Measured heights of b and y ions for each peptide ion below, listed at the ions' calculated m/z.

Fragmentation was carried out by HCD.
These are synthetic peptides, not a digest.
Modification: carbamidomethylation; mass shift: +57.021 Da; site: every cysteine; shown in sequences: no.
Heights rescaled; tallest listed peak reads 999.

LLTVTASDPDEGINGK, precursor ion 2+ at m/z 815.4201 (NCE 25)
1403.665;240 [y(14)]
1312.663;10 [b(13)]
1302.617;230 [y(13)]
1203.549;999 [y(12)]
1142.558;10 [b(11)]
1102.501;599 [y(11)]
1031.464;759 [y(10)]
944.432;290 [y(9)]
829.405;799 [y(8)]
801.435;90 [b(8)]
732.352;20 [y(7)]
702.336;110 [y(14)++]
686.408;30 [b(7)]
651.812;40 [y(13)++]
617.325;90 [y(6)]
602.278;110 [y(12)++]
599.376;60 [b(6)]
528.339;100 [b(5)]
488.283;100 [y(5)]
427.292;80 [b(4)]
328.223;300 [b(3)]
318.177;160 [y(3)]
227.175;260 [b(2)]
204.134;60 [y(2)]

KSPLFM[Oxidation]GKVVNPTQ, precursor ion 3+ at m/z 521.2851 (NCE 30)
1103.628;20 [b(10)]
1004.560;10 [b(9)]
905.491;20 [b(8)]
777.396;20 [b(7)]
720.375;30 [b(6)]
708.389;160 [b(13)++]
657.866;30 [b(12)++]
609.339;370 [b(11)++]
573.340;80 [b(5)]
552.318;120 [b(10)++]
502.784;60 [b(9)++]
459.220;20 [y(4)]
426.271;60 [b(4)]
360.691;20 [b(6)++]
345.177;110 [y(3)]
313.187;10 [b(3)]
248.124;80 [y(2)]
216.134;110 [b(2)]
147.076;999 [y(1)]

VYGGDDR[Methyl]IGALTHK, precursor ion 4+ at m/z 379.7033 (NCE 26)
739.446;10 [y(7)]
627.333;999 [y(12)++]
626.362;160 [y(6)]
598.823;330 [y(11)++]
570.312;380 [y(10)++]
569.341;60 [y(5)]
512.799;310 [y(9)++]
498.303;90 [y(4)]
472.913;30 [y(13)+++]
455.285;80 [y(8)++]
418.558;70 [y(12)+++]
399.551;140 [y(11)+++]
385.219;150 [y(3)]
380.544;30 [y(10)+++]
342.201;40 [y(9)+++]
313.685;40 [y(6)++]
285.174;40 [y(5)++]
284.172;110 [y(2)]
263.139;70 [b(2)]
249.655;30 [y(4)++]
147.113;70 [y(1)]

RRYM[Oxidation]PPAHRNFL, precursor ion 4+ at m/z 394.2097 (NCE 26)
757.410;67 [y(6)]
686.373;333 [y(5)]
549.314;466 [y(4)]
481.579;799 [b(11)+++]
476.262;333 [y(8)++]
473.243;67 [y(11)+++]
444.729;666 [b(7)++]
432.556;999 [b(10)+++]
394.542;266 [b(9)+++]
360.684;200 [b(5)++]
343.690;266 [y(5)++]
312.158;400 [b(4)++]
279.170;67 [y(2)]
132.102;266 [y(1)]